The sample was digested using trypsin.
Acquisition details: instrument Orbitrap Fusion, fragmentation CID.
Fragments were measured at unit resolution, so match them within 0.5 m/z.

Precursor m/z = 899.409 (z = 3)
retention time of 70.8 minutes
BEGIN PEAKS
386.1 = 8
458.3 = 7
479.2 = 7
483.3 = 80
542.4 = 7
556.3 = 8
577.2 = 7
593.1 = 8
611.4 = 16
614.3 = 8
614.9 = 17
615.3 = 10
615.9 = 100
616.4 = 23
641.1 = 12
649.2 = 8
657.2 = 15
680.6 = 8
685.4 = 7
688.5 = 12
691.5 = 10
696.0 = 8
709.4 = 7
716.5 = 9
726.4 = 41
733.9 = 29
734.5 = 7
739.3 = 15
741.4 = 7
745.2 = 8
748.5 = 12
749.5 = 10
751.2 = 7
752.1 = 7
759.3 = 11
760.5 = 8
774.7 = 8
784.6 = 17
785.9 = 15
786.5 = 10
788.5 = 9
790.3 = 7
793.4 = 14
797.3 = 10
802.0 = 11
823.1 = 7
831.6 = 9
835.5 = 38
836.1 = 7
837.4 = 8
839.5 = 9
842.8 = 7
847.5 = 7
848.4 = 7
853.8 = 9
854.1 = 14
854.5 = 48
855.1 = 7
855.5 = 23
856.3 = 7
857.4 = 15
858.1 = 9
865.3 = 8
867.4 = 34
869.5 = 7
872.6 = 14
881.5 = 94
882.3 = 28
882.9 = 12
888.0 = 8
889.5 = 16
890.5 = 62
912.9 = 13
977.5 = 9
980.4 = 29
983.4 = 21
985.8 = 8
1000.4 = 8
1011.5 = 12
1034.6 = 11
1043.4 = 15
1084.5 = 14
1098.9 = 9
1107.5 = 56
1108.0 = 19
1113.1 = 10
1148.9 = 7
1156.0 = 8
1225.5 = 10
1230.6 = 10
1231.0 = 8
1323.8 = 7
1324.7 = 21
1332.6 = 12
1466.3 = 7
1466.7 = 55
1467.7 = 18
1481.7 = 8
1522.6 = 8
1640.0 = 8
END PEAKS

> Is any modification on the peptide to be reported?
No modification to report.

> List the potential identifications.
VDVSADGGSTWHSAELTEGADQPPNR
Posterior probability: 0.99

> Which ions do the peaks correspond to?
m/z 386.1: y3
m/z 483.3: y4
m/z 611.4: y5
m/z 709.4: y6-17
m/z 726.4: y6
m/z 741.4: b15-18(2+)
m/z 788.5: b9
m/z 797.3: y7
m/z 854.5: y8
m/z 857.4: b17(2+)
m/z 889.5: b10
m/z 912.9: b18-18(2+)
m/z 983.4: y9
m/z 1034.6: b21-18(2+)
m/z 1043.4: b21(2+)
m/z 1084.5: y10
m/z 1107.5: b22(2+)
m/z 1113.1: y21(2+)
m/z 1156.0: b23(2+)
m/z 1481.7: b15-18

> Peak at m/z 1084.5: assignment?
That peak, m/z 1084.5, is y10: the last 10 residues (TEGADQPPNR), charge 1+.

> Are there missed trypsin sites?
None present.

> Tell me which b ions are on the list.
b9, b10, b17, b21, b22 and b23.

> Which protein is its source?
Sulfite oxidase (AB1Y20_000281, A0AB34K7F5), residues 475 to 500.